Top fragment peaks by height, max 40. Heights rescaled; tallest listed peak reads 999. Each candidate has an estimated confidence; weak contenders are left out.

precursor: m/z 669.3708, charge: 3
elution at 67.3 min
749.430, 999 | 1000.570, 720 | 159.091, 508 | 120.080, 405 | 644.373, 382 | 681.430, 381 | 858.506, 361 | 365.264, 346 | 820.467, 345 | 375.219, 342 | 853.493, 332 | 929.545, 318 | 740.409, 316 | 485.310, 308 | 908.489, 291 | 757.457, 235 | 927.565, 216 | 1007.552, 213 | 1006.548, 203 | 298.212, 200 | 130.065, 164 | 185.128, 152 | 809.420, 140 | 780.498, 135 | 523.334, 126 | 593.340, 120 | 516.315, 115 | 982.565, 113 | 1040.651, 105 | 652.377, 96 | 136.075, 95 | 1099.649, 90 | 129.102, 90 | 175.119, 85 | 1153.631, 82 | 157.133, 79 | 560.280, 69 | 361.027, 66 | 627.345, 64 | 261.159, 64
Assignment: K[Label:13C(6)15N(2)]EDLVFIFWAPESAPLK[Label:13C(6)15N(2)]
Est. probability: 99%
Not ruled out: none
Calculated monoisotopic mass: 2005.0895 Da
Precursor mass error: +0.5 ppm
Share of listed intensity explained: 54%
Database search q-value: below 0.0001
Order taken from the database: K1-V5, S13-A14, P15-K17
Matched peaks: 365.264 y3, 523.334 y5, 652.377 y6, 749.430 y7, 375.219 y7++, 820.467 y8, 1006.548 y9, 593.340 b5, 740.409 b6, 853.493 b7, 1000.570 b8, 261.159 internal-FI, 120.080 immonium F, 159.091 immonium W, 1007.552 y9 iso1

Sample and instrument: This one is from Homo sapiens. The sample: strain: PC-3; material: cells; extract: streptavidin pull-down of APEX-biotinylated proteins; silac mix: light empty-vector APEX control and heavy APEX-G3BP1. The enzyme used for digestion was trypsin. Tandem mass spectra were obtained on Orbitrap Fusion Lumos by means of HCD fragmentation.